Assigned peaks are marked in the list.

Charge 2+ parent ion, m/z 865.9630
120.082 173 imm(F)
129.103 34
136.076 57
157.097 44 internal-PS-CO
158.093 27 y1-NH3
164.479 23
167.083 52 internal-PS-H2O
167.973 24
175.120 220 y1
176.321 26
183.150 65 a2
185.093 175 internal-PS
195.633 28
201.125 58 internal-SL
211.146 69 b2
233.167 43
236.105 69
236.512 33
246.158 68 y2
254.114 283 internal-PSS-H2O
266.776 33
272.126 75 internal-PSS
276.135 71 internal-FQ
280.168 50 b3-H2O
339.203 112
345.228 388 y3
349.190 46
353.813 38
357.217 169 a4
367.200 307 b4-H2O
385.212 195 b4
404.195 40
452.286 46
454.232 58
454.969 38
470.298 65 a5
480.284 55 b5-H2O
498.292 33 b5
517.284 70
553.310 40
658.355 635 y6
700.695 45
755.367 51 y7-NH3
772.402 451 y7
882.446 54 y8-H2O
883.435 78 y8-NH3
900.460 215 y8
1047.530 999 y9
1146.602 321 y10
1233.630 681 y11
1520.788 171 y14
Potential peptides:
1) LPSSLSVFQNPTDVAR | 99%
Elemental formula: C76H123N21O25 | Theoretical neutral mass: 1729.8999 Da | Error: +6.7 ppm | Bonds covered: 11 of 15

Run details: The biological material was derived from Homo sapiens. Note that fragmentation was by HCD.